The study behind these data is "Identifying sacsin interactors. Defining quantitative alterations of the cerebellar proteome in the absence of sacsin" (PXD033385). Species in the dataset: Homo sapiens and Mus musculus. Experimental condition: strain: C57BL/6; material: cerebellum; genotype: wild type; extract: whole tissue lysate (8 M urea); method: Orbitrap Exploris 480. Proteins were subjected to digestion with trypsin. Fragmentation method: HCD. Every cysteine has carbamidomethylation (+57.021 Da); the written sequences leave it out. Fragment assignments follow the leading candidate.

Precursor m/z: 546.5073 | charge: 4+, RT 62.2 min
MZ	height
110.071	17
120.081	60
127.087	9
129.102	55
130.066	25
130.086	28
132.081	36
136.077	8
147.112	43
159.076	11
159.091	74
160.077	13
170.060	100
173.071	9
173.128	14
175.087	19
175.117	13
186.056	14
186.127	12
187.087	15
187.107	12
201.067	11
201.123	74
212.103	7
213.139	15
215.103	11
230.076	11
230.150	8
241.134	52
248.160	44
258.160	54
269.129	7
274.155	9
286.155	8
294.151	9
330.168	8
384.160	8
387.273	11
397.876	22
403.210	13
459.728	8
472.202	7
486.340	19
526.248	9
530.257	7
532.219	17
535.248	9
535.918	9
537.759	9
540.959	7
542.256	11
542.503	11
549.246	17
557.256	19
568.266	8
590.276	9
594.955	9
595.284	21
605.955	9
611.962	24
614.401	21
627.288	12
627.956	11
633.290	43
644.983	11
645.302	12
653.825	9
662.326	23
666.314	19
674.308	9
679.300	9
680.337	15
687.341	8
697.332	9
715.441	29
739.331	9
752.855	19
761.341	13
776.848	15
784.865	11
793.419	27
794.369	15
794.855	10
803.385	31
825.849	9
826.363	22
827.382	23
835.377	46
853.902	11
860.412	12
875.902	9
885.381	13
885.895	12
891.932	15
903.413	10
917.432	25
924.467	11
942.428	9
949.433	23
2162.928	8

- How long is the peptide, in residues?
  17 residues in total.

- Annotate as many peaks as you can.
  immonium W = 159.09, y1-H2O = 129.10, a2 = 258.16, y13^2 = 835.38, y2 = 248.16, y1 = 147.11, y15^3 = 633.29, y13-CH4SO^2 = 803.39, y1-NH3 = 130.09, y15-CH4SO^2 = 917.43, y15^2 = 949.43, y9^3 = 397.88, y13-H2O^2 = 826.36, y16^3 = 666.31, y13^3 = 557.26, y12-CH4SO^2 = 752.86, y14^2 = 891.93, y10-NH3^2 = 645.30, y12^2 = 784.87, parent-NH3^4 = 542.26, parent-NH3^4+i = 542.50, y10^2 = 653.83, y14^3 = 594.96, b2 = 286.16, y2-H2O = 230.15, DLT internal = 330.17

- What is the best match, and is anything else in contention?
  #1 WVDLTM[Oxidation]DDIRRMEEETK [0.95]
Probable co-eluting peptide: SIHGVGELMTQVVLR (3+), giving y1 = 175.12, b2 = 201.12, y3 = 387.27, y4 = 486.34, y5 = 614.40, b7 = 680.34, y6 = 715.44, b8 = 793.42